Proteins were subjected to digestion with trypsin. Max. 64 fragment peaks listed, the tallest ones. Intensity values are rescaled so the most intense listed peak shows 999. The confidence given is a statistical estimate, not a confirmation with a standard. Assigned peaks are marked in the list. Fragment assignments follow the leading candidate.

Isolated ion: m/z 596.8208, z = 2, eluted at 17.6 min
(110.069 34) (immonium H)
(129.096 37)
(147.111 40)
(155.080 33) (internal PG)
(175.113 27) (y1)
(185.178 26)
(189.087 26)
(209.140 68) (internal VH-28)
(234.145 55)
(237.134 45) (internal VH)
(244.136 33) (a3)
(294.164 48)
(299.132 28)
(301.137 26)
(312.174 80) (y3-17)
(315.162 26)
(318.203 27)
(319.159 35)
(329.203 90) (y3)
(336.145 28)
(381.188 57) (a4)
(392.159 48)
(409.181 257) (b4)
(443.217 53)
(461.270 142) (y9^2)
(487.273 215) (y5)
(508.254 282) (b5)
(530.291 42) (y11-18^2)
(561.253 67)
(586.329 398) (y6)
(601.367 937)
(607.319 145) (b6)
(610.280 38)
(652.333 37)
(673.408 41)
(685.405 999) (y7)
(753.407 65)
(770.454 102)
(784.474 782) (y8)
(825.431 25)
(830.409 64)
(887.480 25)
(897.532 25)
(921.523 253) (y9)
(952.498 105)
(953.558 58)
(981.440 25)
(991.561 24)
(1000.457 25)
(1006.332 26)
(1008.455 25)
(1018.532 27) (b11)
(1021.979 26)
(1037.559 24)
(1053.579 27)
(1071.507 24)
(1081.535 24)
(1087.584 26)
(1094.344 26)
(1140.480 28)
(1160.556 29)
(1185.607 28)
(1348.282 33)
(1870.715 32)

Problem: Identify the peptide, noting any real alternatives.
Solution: DGVHVVVGTPGR (high, 99%)

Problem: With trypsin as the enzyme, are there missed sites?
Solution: Count: 0.

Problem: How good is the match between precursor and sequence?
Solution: Theory gives m/z 596.8253; the error is then -7.5 ppm.

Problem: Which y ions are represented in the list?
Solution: y1, y3, y5, y6, y7, y8 and y9.

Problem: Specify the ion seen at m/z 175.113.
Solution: m/z 175.113 is identified as y1, representing the last residue (R), charge 1+.